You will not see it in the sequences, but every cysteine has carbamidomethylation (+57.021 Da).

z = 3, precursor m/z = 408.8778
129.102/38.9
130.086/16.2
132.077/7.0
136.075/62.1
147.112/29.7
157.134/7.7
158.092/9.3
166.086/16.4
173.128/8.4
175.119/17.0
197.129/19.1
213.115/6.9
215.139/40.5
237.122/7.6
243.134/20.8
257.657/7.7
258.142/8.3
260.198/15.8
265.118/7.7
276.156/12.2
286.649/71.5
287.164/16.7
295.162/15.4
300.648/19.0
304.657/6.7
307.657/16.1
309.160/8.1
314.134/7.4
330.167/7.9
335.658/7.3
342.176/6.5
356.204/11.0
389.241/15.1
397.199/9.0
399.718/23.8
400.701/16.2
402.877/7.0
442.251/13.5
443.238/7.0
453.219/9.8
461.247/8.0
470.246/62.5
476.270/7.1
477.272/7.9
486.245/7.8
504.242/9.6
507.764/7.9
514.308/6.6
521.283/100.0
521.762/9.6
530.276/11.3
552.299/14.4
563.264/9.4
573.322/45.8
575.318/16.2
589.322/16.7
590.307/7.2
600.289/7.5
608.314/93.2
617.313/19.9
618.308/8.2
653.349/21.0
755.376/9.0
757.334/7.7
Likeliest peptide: QIMPFSMKSR (90%)
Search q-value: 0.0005; Protein match: Uncharacterized protein (A0A8C2N6Z8); Position in protein: 34-43; Stretches of unproven order: Q1-P4, M7-S9
Explained peaks: 158.092 (y1-NH3) | 175.119 (y1) | 304.657 (y5^2+) | 402.877 (p-H2O^3+) | 453.219 (b4-NH3) | 470.246 (b4) | 521.283 (y4) | 590.307 (y5-H2O) | 600.289 (b5-NH3) | 608.314 (y5) | 617.313 (b5) | 755.376 (y6)

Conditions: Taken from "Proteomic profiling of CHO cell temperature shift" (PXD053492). Source species: Cricetulus griseus. Sample details: strain: CHO-K1 (monoclonal antibody producing); material: cells; medium: SFM-II; treatment: temperature shift to 31 °C. The enzyme used for digestion was trypsin. Fragmentation was carried out by HCD, with Orbitrap Eclipse as the instrument.